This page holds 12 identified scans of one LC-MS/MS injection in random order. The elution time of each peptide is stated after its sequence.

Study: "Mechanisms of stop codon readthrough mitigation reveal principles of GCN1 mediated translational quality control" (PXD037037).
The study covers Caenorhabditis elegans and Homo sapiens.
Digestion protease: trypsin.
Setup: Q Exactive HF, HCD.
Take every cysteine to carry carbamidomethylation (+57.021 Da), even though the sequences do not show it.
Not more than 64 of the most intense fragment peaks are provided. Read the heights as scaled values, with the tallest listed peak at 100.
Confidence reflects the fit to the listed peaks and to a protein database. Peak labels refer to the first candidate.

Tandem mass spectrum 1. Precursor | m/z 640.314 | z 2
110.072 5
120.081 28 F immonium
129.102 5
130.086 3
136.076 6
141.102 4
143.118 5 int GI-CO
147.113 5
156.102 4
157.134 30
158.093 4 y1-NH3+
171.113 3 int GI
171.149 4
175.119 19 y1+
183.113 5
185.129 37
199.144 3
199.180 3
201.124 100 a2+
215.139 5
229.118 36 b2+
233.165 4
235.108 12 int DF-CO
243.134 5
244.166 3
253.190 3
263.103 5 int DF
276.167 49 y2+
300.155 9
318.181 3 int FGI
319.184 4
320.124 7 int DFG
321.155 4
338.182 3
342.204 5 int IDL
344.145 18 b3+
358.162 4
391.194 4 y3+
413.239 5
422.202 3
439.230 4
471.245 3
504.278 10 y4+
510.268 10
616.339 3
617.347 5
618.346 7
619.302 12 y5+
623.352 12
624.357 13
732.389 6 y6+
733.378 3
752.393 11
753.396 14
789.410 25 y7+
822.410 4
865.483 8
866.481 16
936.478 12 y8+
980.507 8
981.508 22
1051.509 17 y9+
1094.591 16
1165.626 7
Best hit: DIDFGIDLDTR [almost certain, 99%]
Likely co-fragmented peptide: LALDIEIATYR (2+, m/z 639.36): b2+ (185.129), y2+ (338.182), b4+ (413.239), y3+ (439.230), y4+ (510.268), y5+ (623.352), y6+ (752.393), y7+ (865.483), y8+ (980.507)
RT (min): 139.2

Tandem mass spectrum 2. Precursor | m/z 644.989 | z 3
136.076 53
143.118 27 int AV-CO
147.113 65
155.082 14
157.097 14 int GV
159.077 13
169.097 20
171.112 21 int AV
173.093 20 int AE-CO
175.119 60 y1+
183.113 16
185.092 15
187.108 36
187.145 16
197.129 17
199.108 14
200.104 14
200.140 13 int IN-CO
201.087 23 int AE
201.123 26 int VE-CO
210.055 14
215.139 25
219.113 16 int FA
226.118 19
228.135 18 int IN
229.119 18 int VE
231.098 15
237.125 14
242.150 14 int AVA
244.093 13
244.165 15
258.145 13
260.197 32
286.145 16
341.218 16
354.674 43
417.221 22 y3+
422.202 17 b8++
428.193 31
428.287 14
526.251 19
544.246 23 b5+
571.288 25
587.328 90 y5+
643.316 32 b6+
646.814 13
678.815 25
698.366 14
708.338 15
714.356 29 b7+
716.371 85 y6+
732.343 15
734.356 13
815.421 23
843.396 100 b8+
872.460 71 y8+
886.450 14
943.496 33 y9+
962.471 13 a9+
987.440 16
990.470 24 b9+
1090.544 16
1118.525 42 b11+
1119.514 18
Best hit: SRNDAVAEFAGVEGINQR [almost certain, 99%]
RT (min): 92.7

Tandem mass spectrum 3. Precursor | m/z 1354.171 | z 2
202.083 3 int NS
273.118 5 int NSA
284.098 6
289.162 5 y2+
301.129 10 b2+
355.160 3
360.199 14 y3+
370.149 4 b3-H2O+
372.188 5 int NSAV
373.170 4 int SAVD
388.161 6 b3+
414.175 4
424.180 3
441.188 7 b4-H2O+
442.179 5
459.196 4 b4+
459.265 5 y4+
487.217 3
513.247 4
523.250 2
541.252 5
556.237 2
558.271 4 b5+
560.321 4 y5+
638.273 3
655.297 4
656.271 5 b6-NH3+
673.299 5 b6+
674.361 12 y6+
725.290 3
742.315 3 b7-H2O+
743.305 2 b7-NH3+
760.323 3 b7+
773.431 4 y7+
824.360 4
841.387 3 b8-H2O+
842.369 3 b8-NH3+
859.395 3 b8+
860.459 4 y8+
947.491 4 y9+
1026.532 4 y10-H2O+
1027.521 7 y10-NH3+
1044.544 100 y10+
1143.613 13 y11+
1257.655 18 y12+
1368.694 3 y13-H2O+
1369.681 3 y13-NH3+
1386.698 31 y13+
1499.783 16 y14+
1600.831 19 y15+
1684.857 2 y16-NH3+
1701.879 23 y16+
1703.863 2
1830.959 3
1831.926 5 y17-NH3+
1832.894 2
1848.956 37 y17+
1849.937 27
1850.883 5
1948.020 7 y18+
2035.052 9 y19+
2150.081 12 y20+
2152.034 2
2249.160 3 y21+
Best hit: WNSAVDSVFTTIENVPSSVNTVANR [almost certain, 99%]
RT (min): 142.5

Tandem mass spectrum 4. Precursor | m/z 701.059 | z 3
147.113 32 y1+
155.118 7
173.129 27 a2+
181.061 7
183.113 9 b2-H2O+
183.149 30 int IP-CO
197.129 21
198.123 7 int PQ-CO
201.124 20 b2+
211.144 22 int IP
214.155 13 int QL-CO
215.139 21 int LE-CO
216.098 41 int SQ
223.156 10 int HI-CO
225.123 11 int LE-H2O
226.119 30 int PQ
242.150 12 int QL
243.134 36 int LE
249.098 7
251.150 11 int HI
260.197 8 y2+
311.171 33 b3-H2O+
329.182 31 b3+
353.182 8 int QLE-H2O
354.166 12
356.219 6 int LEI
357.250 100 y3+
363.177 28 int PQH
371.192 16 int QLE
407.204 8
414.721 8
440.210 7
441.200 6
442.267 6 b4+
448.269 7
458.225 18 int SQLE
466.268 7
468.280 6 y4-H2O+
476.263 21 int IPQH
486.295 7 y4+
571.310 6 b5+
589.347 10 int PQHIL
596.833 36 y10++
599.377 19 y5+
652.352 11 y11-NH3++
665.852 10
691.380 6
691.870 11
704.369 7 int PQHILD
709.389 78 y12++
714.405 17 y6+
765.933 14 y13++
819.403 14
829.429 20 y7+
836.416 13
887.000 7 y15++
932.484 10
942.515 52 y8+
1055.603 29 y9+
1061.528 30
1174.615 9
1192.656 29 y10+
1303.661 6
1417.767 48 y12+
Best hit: LSQLEIPQHILDDLEPIK [almost certain, 99%]
RT (min): 142.1

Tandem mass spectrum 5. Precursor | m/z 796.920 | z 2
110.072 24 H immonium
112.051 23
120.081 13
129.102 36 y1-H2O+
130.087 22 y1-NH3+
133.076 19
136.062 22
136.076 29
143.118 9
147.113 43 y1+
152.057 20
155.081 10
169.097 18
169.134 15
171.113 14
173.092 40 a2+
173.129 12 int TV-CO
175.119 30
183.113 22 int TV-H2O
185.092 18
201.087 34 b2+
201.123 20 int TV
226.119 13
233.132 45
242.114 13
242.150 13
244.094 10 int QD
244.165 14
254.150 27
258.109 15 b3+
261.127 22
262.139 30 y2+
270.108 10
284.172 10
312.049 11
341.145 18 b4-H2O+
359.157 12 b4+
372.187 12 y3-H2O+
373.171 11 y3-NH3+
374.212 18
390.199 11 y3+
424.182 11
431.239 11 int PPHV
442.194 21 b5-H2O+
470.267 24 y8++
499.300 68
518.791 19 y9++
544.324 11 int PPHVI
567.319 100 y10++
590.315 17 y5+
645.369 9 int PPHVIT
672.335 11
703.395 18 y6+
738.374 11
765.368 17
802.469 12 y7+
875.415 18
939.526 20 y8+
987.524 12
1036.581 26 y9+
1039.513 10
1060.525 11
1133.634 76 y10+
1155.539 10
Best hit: AEGTTPPHVITVQDK [almost certain, 99%]
RT (min): 55.4

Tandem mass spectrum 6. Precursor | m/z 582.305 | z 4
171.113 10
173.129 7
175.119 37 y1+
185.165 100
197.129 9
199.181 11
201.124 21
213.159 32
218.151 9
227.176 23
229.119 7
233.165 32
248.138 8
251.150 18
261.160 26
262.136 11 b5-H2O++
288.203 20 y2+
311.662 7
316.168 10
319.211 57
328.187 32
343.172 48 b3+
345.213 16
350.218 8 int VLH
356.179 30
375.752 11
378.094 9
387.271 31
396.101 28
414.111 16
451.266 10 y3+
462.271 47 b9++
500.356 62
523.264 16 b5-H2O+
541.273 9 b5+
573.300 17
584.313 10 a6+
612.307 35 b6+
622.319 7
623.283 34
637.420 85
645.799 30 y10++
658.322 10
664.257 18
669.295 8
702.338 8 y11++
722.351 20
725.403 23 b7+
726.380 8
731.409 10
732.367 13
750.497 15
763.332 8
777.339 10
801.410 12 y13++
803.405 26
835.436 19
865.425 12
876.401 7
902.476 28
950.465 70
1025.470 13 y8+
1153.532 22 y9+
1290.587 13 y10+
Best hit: RADPTALVVLHQCDLGEYLR [almost certain, 99%]
RT (min): 133.6

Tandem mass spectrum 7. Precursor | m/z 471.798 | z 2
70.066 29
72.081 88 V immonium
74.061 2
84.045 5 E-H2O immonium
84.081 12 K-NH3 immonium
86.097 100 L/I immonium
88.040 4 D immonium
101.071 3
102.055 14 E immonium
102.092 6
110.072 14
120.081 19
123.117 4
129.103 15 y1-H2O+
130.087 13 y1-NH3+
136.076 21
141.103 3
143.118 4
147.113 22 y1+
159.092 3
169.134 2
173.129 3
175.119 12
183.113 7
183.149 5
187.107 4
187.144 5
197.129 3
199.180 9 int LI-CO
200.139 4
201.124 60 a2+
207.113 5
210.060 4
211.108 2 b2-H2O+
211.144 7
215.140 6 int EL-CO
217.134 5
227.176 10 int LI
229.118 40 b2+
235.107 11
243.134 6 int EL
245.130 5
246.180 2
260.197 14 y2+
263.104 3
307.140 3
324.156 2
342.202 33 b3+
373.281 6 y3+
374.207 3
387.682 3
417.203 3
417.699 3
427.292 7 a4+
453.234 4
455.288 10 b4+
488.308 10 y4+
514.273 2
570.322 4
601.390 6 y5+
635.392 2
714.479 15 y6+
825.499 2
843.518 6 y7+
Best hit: VELIDILK [almost certain, 99%]
RT (min): 138.7

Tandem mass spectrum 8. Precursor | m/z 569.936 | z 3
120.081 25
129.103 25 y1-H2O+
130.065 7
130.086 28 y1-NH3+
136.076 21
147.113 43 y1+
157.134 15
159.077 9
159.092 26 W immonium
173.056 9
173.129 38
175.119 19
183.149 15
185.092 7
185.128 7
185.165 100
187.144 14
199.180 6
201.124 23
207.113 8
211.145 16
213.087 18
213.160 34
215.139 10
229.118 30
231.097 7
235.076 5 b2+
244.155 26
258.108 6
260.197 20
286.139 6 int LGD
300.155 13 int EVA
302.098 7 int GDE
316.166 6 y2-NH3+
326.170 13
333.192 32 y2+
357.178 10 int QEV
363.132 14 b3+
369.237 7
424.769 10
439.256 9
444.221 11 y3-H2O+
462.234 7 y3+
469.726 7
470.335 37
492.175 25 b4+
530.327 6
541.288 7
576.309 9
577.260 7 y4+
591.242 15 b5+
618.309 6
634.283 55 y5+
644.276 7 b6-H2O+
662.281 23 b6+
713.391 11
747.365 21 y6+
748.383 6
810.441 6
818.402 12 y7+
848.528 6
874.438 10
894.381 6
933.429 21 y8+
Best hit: M[+15.9949]SQEVAIDALGDEWK [almost certain, 99%]
RT (min): 122.2

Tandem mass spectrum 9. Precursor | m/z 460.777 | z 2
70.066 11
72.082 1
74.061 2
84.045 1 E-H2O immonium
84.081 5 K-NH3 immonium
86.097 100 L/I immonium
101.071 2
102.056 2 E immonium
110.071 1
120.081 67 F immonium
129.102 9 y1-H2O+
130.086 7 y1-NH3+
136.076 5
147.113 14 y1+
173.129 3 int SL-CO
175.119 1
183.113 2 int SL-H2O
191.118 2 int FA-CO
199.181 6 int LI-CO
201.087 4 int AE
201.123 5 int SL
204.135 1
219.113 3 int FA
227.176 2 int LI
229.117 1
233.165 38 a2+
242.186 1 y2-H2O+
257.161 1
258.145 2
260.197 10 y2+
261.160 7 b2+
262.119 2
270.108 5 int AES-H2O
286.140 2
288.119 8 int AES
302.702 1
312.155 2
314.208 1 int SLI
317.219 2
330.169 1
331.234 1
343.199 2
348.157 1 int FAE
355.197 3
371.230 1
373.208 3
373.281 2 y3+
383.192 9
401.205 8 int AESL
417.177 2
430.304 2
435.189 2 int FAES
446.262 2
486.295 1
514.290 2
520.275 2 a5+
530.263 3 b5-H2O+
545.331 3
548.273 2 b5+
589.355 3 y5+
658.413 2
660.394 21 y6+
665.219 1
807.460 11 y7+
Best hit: LFAESLIK [almost certain, 99%]
RT (min): 104.4

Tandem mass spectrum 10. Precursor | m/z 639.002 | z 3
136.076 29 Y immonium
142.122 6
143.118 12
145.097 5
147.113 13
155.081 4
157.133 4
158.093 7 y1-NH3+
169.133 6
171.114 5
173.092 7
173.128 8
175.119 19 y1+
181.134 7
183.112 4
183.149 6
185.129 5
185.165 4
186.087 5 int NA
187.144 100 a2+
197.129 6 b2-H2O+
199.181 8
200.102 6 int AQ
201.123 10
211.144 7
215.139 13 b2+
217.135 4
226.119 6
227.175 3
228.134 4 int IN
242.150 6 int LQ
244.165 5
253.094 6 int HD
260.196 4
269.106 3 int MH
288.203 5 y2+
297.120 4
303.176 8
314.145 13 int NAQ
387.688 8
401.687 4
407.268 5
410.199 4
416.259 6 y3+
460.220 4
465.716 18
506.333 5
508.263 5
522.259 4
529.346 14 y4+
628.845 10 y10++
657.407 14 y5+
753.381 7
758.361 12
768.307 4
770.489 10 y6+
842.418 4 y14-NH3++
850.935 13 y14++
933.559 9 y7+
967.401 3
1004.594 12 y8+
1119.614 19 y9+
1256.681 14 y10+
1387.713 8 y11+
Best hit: TINAQMHDAYLQLQLR [almost certain, 99%]
RT (min): 114.8

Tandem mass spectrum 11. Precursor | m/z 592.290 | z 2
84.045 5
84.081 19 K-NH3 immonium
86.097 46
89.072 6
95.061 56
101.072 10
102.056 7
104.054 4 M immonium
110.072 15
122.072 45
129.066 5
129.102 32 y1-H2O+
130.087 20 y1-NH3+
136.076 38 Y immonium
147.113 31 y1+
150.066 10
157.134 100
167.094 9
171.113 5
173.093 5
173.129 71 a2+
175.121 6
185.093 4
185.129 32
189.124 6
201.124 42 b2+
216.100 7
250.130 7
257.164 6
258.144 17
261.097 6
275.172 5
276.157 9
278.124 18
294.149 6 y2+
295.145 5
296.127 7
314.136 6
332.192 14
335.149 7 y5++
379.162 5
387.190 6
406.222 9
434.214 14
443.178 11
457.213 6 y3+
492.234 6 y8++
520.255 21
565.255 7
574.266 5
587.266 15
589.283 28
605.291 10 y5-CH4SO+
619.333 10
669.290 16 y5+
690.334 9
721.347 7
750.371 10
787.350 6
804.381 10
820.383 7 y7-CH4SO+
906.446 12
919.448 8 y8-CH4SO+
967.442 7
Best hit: TVVTNPDYM[+15.9949]K [almost certain, 99%]
RT (min): 37.3

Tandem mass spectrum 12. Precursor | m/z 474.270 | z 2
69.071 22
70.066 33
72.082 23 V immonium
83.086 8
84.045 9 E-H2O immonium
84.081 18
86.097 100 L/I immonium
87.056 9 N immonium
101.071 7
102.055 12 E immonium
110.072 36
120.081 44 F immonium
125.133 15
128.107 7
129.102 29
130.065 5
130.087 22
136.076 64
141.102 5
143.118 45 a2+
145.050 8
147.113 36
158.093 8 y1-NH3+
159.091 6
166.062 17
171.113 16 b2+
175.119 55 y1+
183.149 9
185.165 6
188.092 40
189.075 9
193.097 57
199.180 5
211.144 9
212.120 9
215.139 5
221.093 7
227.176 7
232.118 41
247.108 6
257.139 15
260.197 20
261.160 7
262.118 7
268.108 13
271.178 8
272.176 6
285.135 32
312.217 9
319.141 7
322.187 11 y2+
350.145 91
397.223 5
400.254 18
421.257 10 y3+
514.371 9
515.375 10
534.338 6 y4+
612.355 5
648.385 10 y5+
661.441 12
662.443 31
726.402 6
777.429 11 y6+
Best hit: GLENLVFR [almost certain, 99%]
RT (min): 112.8